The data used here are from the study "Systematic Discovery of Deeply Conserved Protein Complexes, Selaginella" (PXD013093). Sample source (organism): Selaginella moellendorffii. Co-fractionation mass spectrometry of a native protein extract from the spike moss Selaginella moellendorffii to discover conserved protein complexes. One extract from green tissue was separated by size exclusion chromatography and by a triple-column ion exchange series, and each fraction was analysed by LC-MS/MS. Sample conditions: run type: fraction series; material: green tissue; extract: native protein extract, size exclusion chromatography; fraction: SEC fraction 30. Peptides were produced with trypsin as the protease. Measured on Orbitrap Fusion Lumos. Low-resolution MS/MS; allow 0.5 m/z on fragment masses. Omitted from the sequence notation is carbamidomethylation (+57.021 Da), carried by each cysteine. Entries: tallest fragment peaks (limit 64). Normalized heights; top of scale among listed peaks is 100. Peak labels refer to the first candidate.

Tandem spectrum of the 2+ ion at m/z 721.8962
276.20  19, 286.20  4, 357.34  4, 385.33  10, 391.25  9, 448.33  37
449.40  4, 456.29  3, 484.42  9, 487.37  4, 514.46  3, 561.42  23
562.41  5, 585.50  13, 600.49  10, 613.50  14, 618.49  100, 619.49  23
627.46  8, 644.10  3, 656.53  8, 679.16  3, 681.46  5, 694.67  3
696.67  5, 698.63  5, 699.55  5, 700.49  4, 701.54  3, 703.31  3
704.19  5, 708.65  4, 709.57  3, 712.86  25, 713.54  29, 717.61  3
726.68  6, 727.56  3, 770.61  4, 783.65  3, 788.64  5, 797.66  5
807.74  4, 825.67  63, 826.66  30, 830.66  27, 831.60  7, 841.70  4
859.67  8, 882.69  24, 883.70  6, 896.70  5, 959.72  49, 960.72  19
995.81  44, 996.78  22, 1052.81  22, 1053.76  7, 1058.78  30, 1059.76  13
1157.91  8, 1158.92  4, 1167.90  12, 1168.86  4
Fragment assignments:
276.20  y2+
391.25  y3+
448.33  y4+
561.42  y5+
618.49  y6+
717.61  y7+
830.66  y8+
959.72  y9+
1058.78  y10+
1157.91  y11+
644.10  y12++
286.20  b3+
385.33  b4+
484.42  b5+
613.50  b6+
726.68  b7+
825.67  b8+
882.69  b9+
995.81  b10+
1052.81  b11+
1167.90  b12+
600.49  y6-H2O+
708.65  b7-H2O+
807.74  b8-H2O+
357.34  a4+
585.50  a6+
698.63  a7+
797.66  a8+
449.40  y4+ M+1
562.41  y5+ M+1
619.49  y6+ M+1
727.56  b7+ M+1
826.66  b8+ M+1
831.60  y8+ M+1
883.70  b9+ M+1
960.72  y9+ M+1
996.78  b10+ M+1
1053.76  b11+ M+1
1059.76  y10+ M+1
1158.92  y11+ M+1
1168.86  b12+ M+1
Potential peptides:
#1 VGEVVEIVGLGDTR, probability 99%
Calculated mass: 1441.7777 Da | Intensity explained: 83% | Neutral mass: 1441.778 Da | Order not fixed by the main ion series: V1-G2, T13-R14